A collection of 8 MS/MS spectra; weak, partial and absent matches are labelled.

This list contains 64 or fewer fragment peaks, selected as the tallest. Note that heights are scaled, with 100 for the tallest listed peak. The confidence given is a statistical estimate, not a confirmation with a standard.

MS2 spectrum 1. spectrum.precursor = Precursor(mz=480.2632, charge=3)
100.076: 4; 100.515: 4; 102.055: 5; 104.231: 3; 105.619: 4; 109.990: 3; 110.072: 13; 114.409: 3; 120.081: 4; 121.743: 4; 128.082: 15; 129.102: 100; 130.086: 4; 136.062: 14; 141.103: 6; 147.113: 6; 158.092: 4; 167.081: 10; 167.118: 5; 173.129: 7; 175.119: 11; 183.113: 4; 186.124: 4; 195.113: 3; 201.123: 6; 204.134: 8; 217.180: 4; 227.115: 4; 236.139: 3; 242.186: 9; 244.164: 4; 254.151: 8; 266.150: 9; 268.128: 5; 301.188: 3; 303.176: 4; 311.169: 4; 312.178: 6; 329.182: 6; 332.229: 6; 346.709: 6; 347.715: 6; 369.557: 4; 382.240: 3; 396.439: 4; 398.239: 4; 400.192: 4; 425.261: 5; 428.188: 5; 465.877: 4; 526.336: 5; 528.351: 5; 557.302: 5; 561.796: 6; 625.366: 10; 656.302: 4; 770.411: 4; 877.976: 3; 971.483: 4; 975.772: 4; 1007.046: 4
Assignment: no reliable match
Measured neutral mass: 1437.768 Da

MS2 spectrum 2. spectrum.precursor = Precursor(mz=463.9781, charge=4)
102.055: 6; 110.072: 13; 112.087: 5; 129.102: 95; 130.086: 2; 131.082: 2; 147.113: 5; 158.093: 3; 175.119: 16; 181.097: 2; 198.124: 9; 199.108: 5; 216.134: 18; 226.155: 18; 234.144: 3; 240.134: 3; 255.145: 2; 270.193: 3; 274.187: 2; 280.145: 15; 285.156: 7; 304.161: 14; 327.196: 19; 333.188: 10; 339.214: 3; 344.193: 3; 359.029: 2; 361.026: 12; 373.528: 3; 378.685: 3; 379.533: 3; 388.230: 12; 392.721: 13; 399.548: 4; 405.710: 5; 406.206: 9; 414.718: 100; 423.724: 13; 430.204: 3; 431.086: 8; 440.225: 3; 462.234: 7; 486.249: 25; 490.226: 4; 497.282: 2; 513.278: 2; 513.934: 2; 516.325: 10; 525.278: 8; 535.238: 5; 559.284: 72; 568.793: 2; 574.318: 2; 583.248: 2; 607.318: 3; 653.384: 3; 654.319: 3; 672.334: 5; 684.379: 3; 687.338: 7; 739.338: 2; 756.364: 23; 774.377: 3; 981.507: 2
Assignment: no reliable match
Measured neutral mass: 1851.883 Da

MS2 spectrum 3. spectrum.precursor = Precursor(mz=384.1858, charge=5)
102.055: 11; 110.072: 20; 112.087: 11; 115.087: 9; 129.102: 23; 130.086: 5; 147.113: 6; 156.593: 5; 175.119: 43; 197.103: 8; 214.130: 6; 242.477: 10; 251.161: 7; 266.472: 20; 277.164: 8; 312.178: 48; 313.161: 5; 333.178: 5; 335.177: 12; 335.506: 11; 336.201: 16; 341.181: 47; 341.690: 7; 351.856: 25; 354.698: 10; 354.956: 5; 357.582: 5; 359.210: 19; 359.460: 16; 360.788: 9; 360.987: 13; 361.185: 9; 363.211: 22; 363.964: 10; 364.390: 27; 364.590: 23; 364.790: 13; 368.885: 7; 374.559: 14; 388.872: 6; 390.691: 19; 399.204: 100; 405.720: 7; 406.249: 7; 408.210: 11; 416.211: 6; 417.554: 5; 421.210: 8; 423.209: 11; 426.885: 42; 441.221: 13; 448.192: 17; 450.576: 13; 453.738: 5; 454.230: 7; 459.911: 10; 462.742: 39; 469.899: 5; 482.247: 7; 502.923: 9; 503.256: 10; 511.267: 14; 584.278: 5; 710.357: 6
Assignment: not identified
Measured neutral mass: 1915.893 Da

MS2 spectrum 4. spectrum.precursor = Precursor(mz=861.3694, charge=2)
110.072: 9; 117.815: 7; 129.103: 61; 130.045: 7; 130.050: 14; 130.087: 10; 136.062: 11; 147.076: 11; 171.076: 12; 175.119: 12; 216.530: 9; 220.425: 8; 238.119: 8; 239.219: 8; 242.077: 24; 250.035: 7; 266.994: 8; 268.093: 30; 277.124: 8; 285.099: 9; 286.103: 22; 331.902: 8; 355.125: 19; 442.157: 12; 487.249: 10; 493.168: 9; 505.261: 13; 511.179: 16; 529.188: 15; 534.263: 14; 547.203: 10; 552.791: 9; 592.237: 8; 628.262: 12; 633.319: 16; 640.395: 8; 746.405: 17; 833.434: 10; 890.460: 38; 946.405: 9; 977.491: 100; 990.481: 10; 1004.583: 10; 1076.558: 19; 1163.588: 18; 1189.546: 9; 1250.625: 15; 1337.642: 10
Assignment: no confident match
Measured neutral mass: 1720.724 Da

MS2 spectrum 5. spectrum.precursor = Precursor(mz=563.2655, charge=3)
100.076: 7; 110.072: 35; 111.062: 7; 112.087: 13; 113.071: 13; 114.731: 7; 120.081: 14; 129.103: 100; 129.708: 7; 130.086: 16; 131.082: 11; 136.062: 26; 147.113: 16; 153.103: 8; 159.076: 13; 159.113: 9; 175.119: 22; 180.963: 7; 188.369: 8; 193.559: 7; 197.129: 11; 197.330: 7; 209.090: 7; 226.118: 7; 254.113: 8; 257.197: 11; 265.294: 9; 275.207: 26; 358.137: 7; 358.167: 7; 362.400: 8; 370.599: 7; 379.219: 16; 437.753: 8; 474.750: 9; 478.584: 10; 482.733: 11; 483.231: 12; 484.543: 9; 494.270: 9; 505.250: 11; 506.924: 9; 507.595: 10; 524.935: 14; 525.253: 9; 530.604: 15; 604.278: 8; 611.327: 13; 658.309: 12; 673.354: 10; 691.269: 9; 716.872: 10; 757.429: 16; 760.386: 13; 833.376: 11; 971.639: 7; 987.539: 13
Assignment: none found
Measured neutral mass: 1686.775 Da

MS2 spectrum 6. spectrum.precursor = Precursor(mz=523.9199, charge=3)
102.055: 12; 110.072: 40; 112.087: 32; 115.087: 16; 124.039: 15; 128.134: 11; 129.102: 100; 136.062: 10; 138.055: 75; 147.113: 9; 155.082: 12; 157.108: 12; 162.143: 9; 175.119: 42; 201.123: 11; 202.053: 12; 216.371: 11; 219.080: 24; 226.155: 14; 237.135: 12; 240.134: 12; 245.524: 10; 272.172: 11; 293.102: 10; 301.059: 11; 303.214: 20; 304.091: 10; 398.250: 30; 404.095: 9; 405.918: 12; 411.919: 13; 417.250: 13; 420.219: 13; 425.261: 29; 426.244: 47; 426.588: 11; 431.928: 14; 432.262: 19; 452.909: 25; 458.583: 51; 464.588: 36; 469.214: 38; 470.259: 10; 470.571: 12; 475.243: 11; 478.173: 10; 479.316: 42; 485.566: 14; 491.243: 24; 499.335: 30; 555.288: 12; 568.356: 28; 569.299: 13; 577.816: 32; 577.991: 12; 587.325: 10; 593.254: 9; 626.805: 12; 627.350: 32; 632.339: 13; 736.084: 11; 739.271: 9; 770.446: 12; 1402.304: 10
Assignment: AM(ox)VDSQQKS(ph)PVKR (0.98)
Formula: C61H109N20O24PS
Calculated monoisotopic mass: 1568.7382 Da
Share of listed intensity explained: 22%
Measured neutral mass: 1568.738 Da
Order not fixed by the main ion series: A1-M2, S5-S9, P10-V11
Matched peaks: 175.119 y1 | 303.214 y2 | 499.335 y4 | 569.299 y9²⁺ | 626.805 y10²⁺ | 219.080 b2 | 157.108 y1-H2O | 568.356 y5-H3PO4 | 577.816 y10-H3PO4²⁺ | 627.350 y11-H3PO4²⁺ | 155.082 b2-CH4SO | 112.087 imm. R-NH3

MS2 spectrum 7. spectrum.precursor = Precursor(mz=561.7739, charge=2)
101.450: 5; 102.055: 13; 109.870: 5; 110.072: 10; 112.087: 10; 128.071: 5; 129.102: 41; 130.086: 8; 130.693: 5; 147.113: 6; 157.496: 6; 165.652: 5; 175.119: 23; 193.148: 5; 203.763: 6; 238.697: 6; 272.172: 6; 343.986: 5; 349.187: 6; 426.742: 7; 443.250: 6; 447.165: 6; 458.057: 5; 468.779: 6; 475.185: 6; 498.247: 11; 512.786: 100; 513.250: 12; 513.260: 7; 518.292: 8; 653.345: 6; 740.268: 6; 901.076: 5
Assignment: no confident match
Measured neutral mass: 1121.533 Da

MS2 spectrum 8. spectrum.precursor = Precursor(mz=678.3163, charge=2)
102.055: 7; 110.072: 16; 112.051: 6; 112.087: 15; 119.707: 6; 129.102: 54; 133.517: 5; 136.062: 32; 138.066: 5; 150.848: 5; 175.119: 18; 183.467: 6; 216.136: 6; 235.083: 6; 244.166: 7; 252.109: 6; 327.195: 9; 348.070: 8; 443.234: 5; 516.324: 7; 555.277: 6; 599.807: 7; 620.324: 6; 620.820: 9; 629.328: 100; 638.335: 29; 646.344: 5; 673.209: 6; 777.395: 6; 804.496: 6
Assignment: not identified
Measured neutral mass: 1354.618 Da

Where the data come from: Sample: Homo sapiens. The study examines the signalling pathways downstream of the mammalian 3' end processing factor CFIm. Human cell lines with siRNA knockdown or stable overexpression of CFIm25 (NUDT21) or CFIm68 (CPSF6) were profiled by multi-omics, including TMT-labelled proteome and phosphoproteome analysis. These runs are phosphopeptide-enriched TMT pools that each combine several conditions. Instrument | Q Exactive HF.